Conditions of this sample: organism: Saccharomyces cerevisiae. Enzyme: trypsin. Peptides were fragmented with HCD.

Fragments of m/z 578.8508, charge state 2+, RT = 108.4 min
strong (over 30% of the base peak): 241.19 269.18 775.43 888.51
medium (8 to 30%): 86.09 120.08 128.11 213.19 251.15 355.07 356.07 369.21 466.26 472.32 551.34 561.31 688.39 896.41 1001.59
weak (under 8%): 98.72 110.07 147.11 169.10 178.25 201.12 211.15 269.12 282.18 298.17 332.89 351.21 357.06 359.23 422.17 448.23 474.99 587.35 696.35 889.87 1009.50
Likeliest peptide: [Acetyl]-LLSNKLALDK, probability 80%
Neutral mass: 1155.687 Da
Marked peaks: 147.11 y1 | 888.51 y8 | 1001.59 y9 | 269.18 b2 | 128.11 a1 | 241.19 a2 | 201.12 int LS | 86.09 L/I immonium